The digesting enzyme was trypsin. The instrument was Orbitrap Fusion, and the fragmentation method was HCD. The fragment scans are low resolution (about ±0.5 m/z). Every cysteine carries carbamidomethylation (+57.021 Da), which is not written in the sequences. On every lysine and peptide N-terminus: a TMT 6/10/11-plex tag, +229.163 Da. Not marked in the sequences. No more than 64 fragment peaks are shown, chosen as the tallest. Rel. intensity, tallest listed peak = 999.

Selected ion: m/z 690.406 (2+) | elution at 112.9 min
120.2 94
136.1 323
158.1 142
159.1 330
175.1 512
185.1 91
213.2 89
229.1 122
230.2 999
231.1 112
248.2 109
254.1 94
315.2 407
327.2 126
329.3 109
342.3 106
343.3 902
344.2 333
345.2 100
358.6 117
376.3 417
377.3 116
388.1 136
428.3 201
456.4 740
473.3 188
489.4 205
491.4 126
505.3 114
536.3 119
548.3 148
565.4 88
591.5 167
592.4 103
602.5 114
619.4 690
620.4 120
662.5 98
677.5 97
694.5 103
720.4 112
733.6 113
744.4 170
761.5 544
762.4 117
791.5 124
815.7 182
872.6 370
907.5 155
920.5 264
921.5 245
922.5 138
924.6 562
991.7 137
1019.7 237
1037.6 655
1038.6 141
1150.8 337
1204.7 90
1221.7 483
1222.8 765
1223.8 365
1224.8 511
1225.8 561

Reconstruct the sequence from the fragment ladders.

Precursor: m/z 690.406; charge: 2+; neutral mass: 1378.797 Da.

y series from the C-terminal end, starting value H2O + H+ (19.018):
y1 175.1: +156.1 = R
y 565.4: +390.3 = an unassigned stretch
y 761.5: +196.1 = a gap consistent with P + V
y 924.6: +163.1 = Y
y 1037.6: +113.0 = L/I
What is left from the last y ion to MH+: 342.2 = L/I with the terminal +229.16

Stepping through the b ions from the N-terminus, beginning from a proton (1.007):
b1 343.3: +342.3 = L/I with the terminal +229.16
b2 456.4: +113.1 = L/I
b3 619.4: +163.0 = Y
b5 815.7: +196.3 = a gap consistent with P + V
b6 872.6: +56.9 = G
b7 1019.7: +147.1 = F
Mass difference, last b ion to MH+ minus H2O: 342.1 = a gap consistent with R + W

b 1019.7 plus y 175.1 differs from the neutral mass plus two protons by 186.0 = W

These singly charged ions give only part of the sequence: LLY[gap 196.3]GFWR. I and L are not distinguished.

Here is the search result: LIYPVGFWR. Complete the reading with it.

196.3: PV, 196.121 by calculation
Calculated mass 1378.796 Da; observed 1378.797 Da.

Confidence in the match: 0.99
Explained peaks: 120.2 -> imm(F), 136.1 -> imm(Y), 158.1 -> y_1-NH3, 159.1 -> imm(W), 175.1 -> y_1, 315.2 -> a_1, 343.3 -> b_1, 428.3 -> a_2, 456.4 -> b_2, 491.4 -> y_3-NH3, 565.4 -> y_4, 591.5 -> a_3, 619.4 -> b_3, 620.4 -> b_3 iso1, 744.4 -> y_6-NH3, 761.5 -> y_6, 762.4 -> y_6 iso1, 815.7 -> b_5, 872.6 -> b_6, 907.5 -> y_7-NH3, 924.6 -> y_7, 991.7 -> a_7, 1019.7 -> b_7, 1037.6 -> y_8, 1038.6 -> y_8 iso1